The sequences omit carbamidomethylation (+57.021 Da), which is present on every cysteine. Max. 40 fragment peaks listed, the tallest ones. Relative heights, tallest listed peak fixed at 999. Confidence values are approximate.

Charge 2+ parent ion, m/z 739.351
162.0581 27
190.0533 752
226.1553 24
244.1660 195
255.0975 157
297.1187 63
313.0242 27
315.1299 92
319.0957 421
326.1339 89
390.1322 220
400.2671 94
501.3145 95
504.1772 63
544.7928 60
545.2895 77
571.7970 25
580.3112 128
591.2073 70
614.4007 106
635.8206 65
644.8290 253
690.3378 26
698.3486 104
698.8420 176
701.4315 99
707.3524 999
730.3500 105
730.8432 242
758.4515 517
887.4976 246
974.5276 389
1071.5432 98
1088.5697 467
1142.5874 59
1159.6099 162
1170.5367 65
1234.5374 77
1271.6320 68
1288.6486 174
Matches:
1. [Acetyl]-M[Oxidation]EANSEGSLTRPK [0.99]
Molecular formula: C59H100N18O24S
Monoisotopic mass: 1476.6879 Da
Intensity explained: 95%
Bonds covered: 11 of 12
Measured neutral mass: 1476.687 Da
Stretches of unproven order: P12-K13
Assigned peaks: 162.06 (a1+), 190.05 (b1+), 226.16 (y2-H2O+), 244.17 (y2+), 255.10 (b2-CH4SO+), 297.12 (int. EAN-H2O), 315.13 (int. EAN), 319.10 (b2+), 326.13 (b3-CH4SO+), 390.13 (b3+), 400.27 (y3+), 501.31 (y4+), 504.18 (b4+), 544.79 (y10++), 545.29 (y10++ M+1), 571.80 (y11-NH3++), 580.31 (y11++), 591.21 (b5+), 614.40 (y5+), 635.82 (y12-H2O++), 644.83 (y12++), 701.43 (y6+), 707.35 (p-CH4SO++), 730.35 (p-H2O++), 730.84 (p-NH3++), 758.45 (y7+), 887.50 (y8+), 974.53 (y9+), 1071.54 (y10-NH3+), 1088.57 (y10+), 1142.59 (y11-NH3+), 1159.61 (y11+), 1170.54 (b11-CH4SO+), 1234.54 (b11+), 1271.63 (y12-NH3+), 1288.65 (y12+)

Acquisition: Organism(s): Homo sapiens. Fragmentation technique: HCD.